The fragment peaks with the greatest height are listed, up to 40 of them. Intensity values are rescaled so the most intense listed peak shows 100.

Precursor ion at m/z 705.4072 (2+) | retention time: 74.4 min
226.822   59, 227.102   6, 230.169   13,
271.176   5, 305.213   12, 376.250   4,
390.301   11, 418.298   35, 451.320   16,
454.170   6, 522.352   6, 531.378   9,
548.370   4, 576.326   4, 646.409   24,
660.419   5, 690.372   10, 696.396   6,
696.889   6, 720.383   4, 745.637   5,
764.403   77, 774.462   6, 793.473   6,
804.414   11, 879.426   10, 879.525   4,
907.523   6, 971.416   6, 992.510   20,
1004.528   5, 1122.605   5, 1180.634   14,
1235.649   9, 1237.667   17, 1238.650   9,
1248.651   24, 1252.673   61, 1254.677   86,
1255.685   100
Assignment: [+304.2071]-LIDFNGGTLR
Match probability: 99%
Close rivals: -
Mods: a TMTpro tag on the N-terminus | Neutral mass: 1408.800 Da
Peaks accounted for: y2-NH3 at 271.18 | whole tag at 305.21 | a1 at 390.30 | b1 at 418.30 | b2 at 531.38 | b3 at 646.41 | precursor-H2O++ at 696.40 | precursor-NH3++ at 696.89 | y7 at 764.40 | b4 at 793.47 | y8 at 879.43 | a5 at 879.53 | b5 at 907.52 | y9 at 992.51 | b7-NH3 at 1004.53 | b8 at 1122.61

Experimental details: Proteins were cut into peptides with trypsin. What were the spectra measured on? Orbitrap Fusion Lumos.